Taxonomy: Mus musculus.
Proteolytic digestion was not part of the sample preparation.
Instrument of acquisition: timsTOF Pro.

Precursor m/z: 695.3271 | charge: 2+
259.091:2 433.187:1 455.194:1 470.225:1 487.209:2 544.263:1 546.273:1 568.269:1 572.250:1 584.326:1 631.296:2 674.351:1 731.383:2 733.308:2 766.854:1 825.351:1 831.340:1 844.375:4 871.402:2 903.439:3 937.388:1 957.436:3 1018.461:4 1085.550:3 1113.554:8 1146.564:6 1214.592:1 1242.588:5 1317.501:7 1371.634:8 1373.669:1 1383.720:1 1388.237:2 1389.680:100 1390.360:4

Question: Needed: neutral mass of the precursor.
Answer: Result 1388.640 Da; calc: (m/z − 1.00728) × 2.

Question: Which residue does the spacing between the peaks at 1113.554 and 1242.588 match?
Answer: The match is glutamate (E): gap 129.034, residue mass 129.043.

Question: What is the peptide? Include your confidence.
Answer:
1. AGDKDGDGKIGVEE 0.99

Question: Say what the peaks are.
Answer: 259.09 = y_2-H2O; 433.19 = y_4; 470.23 = b_10-H2O 2+; 487.21 = b_5; 546.27 = y_5; 631.30 = y_12 2+; 731.38 = y_7; 844.38 = b_9; 903.44 = y_9; 1018.46 = y_10; 1085.55 = a_12; 1113.55 = b_12; 1146.56 = y_11; 1214.59 = a_13; 1242.59 = b_13

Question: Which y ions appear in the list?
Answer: y4, y5, y7, y9, y10, y11 and y12.